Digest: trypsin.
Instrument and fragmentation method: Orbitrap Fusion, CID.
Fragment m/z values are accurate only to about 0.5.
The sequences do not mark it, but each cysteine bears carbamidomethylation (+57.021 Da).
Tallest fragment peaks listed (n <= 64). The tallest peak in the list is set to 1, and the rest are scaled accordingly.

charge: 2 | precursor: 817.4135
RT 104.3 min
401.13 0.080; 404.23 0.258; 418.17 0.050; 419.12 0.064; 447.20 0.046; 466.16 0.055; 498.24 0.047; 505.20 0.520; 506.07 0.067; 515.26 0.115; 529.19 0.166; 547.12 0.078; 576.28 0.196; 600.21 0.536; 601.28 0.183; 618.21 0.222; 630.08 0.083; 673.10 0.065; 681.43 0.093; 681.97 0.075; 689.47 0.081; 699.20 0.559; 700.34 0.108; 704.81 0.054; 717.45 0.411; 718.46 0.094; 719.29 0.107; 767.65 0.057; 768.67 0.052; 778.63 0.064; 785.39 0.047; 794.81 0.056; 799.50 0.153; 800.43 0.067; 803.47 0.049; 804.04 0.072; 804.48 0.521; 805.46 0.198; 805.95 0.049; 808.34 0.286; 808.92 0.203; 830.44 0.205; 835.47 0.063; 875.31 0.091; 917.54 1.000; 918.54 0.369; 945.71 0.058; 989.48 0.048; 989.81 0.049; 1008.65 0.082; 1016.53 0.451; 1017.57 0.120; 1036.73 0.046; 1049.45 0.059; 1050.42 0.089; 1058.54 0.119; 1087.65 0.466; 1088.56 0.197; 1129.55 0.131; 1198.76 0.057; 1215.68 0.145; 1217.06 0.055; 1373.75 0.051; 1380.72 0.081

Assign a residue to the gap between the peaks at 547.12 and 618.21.
The gap is 71.09, which matches alanine (A), residue mass 71.04.

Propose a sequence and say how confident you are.
EAAM[Oxidation]QAVIDLATWAK (confident, 99%)

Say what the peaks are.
[(404.23, "y3"), (505.20, "y4"), (576.28, "y5"), (689.47, "y6"), (804.48, "y7"), (917.54, "y8"), (1016.53, "y9"), (1087.65, "y10"), (1215.68, "y11"), (681.97, "y12 2+"), (419.12, "b4"), (547.12, "b5"), (618.21, "b6"), (830.44, "b8"), (1058.54, "b10"), (1129.55, "b11"), (401.13, "b4-H2O"), (529.19, "b5-H2O"), (600.21, "b6-H2O"), (717.45, "y13 2+ or b7"), (808.34, "parent-H2O 2+"), (506.07, "y4 13C"), (805.46, "y7 13C"), (918.54, "y8 13C"), (1017.57, "y9 13C"), (1088.56, "y10 13C")]